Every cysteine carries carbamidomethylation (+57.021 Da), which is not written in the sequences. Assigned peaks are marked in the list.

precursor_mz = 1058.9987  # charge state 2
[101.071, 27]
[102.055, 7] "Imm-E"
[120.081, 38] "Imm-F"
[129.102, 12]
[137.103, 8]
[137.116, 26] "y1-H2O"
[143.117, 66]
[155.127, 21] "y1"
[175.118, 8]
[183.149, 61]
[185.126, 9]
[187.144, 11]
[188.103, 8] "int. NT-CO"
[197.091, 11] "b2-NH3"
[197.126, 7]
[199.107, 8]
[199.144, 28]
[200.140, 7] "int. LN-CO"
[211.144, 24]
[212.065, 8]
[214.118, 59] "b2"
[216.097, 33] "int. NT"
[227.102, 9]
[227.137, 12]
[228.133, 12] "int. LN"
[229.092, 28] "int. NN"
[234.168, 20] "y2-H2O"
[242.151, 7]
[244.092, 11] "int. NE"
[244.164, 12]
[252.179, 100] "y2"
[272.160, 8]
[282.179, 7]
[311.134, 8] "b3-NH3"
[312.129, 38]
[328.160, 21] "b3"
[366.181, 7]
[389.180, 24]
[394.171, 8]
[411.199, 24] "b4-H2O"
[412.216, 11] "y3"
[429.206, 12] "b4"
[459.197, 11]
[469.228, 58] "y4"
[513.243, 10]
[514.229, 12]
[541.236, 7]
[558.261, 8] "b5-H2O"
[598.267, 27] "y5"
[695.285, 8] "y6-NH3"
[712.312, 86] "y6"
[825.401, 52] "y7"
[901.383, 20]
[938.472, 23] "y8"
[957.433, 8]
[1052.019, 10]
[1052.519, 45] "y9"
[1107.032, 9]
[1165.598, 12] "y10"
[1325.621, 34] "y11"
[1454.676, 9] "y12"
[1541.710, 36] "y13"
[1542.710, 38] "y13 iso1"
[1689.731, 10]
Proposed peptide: VNNTFSECLNLINEGCPK[Label:13C(6)15N(2)] 99%
Modifications: a heavy SILAC label on K18 | Error: +0.9 ppm | Explained intensity: 64% | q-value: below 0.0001 | Protein match: Cytoskeleton-associated protein 2 (CKAP2, Q8WWK9) | Protein positions: 423-440 | Taxon: Homo sapiens | Observed mass: 2115.983 Da

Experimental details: The biological material was derived from Homo sapiens. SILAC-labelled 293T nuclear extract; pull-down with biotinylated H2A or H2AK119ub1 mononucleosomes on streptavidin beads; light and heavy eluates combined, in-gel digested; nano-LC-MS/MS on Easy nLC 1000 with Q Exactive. The peptides result from digestion with trypsin. Fragment spectra were generated by HCD and measured on Q Exactive.